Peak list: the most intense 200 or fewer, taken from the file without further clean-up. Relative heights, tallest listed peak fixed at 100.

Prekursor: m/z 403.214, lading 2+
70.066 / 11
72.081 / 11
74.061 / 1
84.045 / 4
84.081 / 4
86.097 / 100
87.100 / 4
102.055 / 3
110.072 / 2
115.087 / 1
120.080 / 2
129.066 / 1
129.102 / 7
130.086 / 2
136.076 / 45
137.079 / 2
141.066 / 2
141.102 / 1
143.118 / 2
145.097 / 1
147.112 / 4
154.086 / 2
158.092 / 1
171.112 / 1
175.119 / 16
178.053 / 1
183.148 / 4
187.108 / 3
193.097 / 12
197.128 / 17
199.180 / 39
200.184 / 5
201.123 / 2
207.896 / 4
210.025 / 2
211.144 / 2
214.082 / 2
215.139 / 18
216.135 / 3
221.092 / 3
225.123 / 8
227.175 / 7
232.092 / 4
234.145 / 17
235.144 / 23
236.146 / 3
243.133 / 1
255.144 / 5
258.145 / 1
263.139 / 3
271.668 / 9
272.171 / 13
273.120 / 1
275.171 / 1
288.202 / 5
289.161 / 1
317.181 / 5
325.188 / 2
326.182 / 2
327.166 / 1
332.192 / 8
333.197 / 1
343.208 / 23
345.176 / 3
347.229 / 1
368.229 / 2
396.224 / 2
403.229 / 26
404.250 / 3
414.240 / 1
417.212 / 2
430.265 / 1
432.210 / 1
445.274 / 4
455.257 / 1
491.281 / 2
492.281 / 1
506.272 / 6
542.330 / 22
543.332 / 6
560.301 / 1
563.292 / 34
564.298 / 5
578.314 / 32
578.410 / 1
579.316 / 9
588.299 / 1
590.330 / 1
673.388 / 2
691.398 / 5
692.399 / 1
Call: ELGYAPR
Confidence in the match: high
Mods: none; Elemental formula: C36H56N10O11; Matched intensity: 48%; Protein match: dTDP-glucose 4,6-dehydratase (RAM_05125, A0A9R0NS09); Residues: 291-297; Protein's organism: Amycolatopsis mediterranei
What each peak is: 70.066: imm. P, 84.045: imm. E-H2O, 86.097: imm. L/I, 87.100: imm. L/I 13C, 102.055: a1, 136.076: imm. Y, 137.079: imm. Y 13C, 143.118: LG-CO internal, 158.092: y1-NH3, 171.112: LG internal, 175.119: y1, 193.097: GY-CO internal, 215.139: a2, 221.092: GY internal, 225.123: b2-H2O, 243.133: b2, 255.144: y2-NH3, 272.171: y2, 326.182: y3-NH3, 343.208: y3, 506.272: y4, 563.292: y5, 564.298: y5 13C
Likely also present: LLSSGISK, 2+, precursor 402.74. Ions: 147.112: y1, 227.175: b2, 234.145: y2, 347.229: y3, 404.250: y4, 491.281: y5, 578.314: y6, 691.398: y7

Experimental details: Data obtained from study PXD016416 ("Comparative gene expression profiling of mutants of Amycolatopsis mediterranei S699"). The sample was obtained from Amycolatopsis mediterranei S699. Experimental condition: material: cells. The digesting enzyme was trypsin. Measurements were performed with Q Exactive as the instrument.